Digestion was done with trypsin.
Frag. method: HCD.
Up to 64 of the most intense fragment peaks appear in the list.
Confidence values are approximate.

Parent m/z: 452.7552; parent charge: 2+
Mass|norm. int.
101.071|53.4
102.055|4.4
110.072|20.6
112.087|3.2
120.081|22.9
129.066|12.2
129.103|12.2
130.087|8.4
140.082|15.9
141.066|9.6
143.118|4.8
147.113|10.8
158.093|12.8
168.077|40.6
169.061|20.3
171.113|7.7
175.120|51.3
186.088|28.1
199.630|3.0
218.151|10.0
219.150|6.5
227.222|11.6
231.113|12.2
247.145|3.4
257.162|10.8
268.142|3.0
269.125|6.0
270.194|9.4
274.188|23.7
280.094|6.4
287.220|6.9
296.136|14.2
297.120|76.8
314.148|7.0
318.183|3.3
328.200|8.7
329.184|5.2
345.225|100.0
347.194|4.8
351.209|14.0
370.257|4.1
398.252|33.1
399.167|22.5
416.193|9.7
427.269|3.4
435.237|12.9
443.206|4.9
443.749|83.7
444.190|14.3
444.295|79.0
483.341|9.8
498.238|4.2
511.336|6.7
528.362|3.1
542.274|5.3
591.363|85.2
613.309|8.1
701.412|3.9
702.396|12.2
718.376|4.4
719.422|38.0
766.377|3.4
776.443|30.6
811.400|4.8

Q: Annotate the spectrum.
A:
y1 +R	175.120
y2 +V	274.188
y3 +A	345.225
y4 +V	444.295
y5 +F	591.363
y6 +Q	719.422
y7 +G	776.443
b2 +QG	186.088
b3 +Q	314.148
y2-NH3	257.162
y3-NH3	328.200
y4-NH3	427.269
y6-NH3	702.396
b2-H2O	168.077
b2-NH3	169.061
b3-H2O	296.136
b3-NH3	297.120
b4-H2O	443.206
b4-NH3	444.190
b5-H2O	542.274
b6-H2O	613.309
a1	101.071
a2	158.093
precursor-H2O++	443.749
int VA-CO	143.118
int VA	171.113
int FV-CO	219.150
int FV	247.145
int FVA	318.183
immonium R-NH3	112.087
immonium F	120.081

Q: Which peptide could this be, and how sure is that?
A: QGQFVAVR [99%]
Likely co-fragmented peptide: RLQLQSGNIEAK [z=3] - y1 147.113, y2 218.151, b2 270.194, y3 347.194, b3 398.252, b4 511.336, y7 718.376